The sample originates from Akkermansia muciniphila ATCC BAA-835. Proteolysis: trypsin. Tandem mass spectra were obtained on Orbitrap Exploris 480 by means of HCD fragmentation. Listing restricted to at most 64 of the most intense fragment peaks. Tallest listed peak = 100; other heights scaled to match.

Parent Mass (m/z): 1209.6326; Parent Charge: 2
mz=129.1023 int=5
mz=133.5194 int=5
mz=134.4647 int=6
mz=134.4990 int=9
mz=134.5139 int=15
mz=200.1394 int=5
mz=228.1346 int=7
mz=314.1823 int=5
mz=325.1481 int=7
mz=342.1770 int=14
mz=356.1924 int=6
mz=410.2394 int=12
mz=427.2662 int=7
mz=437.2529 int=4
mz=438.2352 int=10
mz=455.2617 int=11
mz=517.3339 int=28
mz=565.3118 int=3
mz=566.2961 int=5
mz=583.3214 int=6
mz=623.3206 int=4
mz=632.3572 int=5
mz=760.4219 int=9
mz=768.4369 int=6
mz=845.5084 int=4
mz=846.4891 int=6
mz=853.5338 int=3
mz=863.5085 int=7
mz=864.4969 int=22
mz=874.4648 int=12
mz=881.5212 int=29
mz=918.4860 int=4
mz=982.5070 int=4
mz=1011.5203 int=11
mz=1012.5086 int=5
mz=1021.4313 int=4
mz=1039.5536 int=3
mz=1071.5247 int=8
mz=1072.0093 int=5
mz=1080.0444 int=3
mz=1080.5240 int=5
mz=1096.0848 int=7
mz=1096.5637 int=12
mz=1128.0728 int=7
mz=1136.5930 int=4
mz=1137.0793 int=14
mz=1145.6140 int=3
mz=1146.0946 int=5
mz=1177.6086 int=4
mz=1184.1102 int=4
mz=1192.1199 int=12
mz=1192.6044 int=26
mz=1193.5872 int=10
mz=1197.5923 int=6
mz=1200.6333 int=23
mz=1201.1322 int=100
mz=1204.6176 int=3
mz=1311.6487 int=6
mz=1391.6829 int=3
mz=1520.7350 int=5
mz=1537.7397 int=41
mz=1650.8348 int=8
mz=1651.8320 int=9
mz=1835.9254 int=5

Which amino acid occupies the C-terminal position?
It is lysine (K).

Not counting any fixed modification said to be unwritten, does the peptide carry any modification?
No reportable modification.

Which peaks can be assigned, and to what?
y5 517.3339
y6 632.3572
y8 760.4219
y9 874.4648
y10 1011.5203
y11 1197.5923
y12 1311.6487
y14 1537.7397
y15 1650.8348
y17 1835.9254
y17 2+ 918.4860
y18 2+ 982.5070
y20 2+ 1096.0848
y21 2+ 1145.6140
b2 228.1346
b3 342.1770
b4 455.2617
b5 583.3214
b7 768.4369
b8 881.5212
b20 2+ 1080.0444
b21 2+ 1136.5930
y1-H2O 129.1023
y14-NH3 1520.7350
y21-NH3 2+ 1137.0793
b3-NH3 325.1481
b4-H2O 437.2529
b4-NH3 438.2352
b5-H2O 565.3118
b5-NH3 566.2961
b6-NH3 623.3206
b8-H2O 863.5085
b8-NH3 864.4969
b11-NH3 1204.6176
b20-NH3 2+ 1071.5247
b21-NH3 2+ 1128.0728
a2 200.1394
a3 314.1823
a4 427.2662
prec-H2O 2+ 1200.6333
prec-NH3 2+ 1201.1322
NIQ internal 356.1924
y15 M+1 1651.8320

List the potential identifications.
QVNIQGKLPENWHNGADGSLLK (confidence 0.99)